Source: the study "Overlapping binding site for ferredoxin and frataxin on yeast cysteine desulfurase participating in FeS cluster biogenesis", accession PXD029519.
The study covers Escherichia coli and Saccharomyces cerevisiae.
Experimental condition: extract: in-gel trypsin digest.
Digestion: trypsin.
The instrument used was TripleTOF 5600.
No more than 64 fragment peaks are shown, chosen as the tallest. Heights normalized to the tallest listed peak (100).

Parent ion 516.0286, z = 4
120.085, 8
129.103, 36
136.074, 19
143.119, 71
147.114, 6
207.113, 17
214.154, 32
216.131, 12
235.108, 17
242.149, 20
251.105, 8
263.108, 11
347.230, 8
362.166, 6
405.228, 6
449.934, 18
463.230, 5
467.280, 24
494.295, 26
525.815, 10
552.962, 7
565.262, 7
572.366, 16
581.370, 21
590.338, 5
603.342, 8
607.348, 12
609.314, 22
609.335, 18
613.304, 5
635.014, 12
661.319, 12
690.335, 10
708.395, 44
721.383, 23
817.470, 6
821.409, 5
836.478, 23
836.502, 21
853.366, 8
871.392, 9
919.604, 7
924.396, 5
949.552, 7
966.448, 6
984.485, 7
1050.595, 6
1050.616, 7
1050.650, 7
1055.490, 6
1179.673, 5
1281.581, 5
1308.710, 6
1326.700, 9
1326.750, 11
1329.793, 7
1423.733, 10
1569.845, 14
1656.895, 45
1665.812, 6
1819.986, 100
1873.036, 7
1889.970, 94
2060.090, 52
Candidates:
  (cam)-IAYSKDFETLKVDFLSK (confidence 0.65)
Observed mass: 2060.085 Da
Identified fragments:
129.103	y1-H2O
136.074	imm(Y)
143.119	a1
147.114	y1
214.154	a2
216.131	y2-H2O
242.149	b2
347.230	y3
494.295	y4
525.815	y9²⁺
552.962	y14³⁺
590.338	y10²⁺
609.314	y5
613.304	b10²⁺
708.395	y6
721.383	y12²⁺
836.478	y7
1050.616	y9
1179.673	y10
1308.710	y11-H2O
1326.750	y11
1423.733	y12-H2O
1569.845	y13
1656.895	y14